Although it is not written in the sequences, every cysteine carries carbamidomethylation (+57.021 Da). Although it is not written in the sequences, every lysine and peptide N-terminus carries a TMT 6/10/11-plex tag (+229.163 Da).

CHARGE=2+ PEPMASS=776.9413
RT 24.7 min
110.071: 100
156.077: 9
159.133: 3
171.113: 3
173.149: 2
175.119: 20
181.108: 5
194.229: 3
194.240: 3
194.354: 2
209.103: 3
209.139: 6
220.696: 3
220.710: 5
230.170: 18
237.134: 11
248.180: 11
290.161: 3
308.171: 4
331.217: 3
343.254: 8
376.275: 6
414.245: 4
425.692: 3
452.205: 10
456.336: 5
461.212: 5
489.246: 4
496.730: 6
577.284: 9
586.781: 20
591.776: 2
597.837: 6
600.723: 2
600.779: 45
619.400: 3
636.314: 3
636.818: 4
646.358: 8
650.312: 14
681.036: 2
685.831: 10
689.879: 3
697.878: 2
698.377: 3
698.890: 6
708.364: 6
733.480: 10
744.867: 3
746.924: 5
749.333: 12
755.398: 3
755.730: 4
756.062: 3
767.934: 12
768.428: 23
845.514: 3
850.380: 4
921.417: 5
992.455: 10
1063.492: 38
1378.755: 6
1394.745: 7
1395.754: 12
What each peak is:
- y1, 175.12
- y6, 708.36
- y8 2+, 597.84
- b3, 845.51
- b8, 1378.76
- b8 2+, 689.88
- a1, 331.22
- precursor-H2O 2+, 767.93
- precursor-NH3 2+, 768.43
- intact tag, 230.17
Sequences that fit:
* EKELSFGER (0.85)
* none of these (0.15)
Modifications: only the fixed ones
Monoisotopic mass: 1551.8663 Da
Error: +1.2 ppm
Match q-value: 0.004
Precursor neutral mass: 1551.868 Da
Residues whose order the peaks leave open: K2-E3, L4-E8

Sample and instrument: Origin (species): Oceanidesulfovibrio marinus. Cells lysed by sonication in 8 M urea; reduced, alkylated, trypsin digested; TMT labelled, pooled; high-pH reverse-phase fractionation; nanoLC-MS/MS on Q Exactive Plus, NSI positive mode, data-dependent acquisition. Sample details: run type: fraction series; strain: CS1; material: cells. Proteolysis was carried out with trypsin. Precursors were fragmented using HCD; instrument: Q Exactive Plus.